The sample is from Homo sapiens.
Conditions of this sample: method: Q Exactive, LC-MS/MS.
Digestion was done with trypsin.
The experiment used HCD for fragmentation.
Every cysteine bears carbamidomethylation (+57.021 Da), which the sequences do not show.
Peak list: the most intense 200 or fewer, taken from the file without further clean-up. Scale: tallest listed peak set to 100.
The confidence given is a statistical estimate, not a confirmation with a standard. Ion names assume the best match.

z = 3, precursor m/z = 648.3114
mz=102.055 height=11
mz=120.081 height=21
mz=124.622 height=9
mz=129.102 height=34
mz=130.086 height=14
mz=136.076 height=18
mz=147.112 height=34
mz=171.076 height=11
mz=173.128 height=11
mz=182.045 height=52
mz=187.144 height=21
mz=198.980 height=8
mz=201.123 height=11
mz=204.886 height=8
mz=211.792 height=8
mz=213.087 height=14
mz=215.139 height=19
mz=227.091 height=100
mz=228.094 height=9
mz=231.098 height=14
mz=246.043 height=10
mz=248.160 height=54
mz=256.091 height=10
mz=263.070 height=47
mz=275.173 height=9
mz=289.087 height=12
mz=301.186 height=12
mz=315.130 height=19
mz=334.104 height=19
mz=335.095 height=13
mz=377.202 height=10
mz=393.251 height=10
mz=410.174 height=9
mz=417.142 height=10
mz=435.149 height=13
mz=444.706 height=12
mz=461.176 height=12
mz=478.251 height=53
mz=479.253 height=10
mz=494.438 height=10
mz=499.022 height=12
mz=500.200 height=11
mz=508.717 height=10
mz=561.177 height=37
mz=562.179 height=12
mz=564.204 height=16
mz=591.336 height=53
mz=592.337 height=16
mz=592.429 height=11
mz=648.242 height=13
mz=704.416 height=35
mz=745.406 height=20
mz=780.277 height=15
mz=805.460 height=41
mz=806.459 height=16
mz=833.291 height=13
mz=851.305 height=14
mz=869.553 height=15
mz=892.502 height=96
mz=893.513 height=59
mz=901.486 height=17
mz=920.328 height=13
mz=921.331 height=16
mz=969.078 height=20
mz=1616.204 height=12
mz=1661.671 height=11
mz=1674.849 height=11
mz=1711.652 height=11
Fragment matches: 102.055 imm(E), 129.102 y1-H2O, 130.086 y1-NH3, 147.112 y1, 173.128 internal-SL-CO, 187.144 internal-TL-CO, 201.123 internal-SL, 213.087 internal-TE-H2O, 215.139 internal-TL, 231.098 internal-TE, 248.160 y2, 263.070 b2, 334.104 b3, 377.202 y3, 417.142 b4-H2O, 435.149 b4, 478.251 y4, 479.253 y4 13C, 500.200 b5-CH4SO, 564.204 b5, 591.336 y5, 592.337 y5 13C, 704.416 y6, 780.277 b7, 805.460 y7, 806.459 y7 13C, 833.291 b8-H2O, 851.305 b8, 892.502 y8, 893.513 y8 13C, 920.328 b9-H2O
Potential peptides: {"DM[Oxidation]ATETDASLSTLLTETK": 0.99}
Modified residues: oxidation on M2
Precursor mass error: +1.8 ppm
Explained intensity: 56%
Backbone bonds with an ion: 14 of 17